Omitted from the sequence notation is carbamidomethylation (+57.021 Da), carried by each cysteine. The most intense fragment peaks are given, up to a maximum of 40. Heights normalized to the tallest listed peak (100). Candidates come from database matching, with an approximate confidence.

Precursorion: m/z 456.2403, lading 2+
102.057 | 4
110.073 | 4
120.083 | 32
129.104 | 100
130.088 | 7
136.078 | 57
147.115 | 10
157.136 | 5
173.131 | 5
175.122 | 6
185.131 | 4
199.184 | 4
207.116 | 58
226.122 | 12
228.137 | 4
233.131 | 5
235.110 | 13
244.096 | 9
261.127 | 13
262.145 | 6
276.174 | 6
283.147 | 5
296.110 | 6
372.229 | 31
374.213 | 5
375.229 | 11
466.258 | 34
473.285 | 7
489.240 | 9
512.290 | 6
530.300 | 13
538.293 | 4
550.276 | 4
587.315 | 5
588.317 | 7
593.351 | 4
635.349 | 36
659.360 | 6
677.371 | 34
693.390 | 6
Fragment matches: y1-H2O 129.104, a2 207.116, imm(Y) 136.078, y6 677.371, imm(F) 120.083, y3 372.229, y5 530.300, b2 235.110, internal PQ 226.122, y1 147.115, y1-NH3 130.088, y5-H2O 512.290, y6-H2O 659.360, y4-H2O++ 228.137
Peptide candidates: {"AYFGTPQK": 0.95}
Chemical formula: C43H62N10O12
Mass error: +12.3 ppm
Share of listed intensity explained: 64%
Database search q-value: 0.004
Species: Carnobacterium maltaromaticum
Precursor neutral mass: 910.466 Da
Stretches of unproven order: A1-Y2, G4-T5, P6-Q7

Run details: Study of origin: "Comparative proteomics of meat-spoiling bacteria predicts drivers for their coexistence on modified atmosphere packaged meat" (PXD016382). Conditions of this sample: material: bacterial cells; medium: meat simulation medium; time: exponential growth phase. Protein cleavage by trypsin. Spectra were acquired by HCD fragmentation; the instrument was Q Exactive HF-X.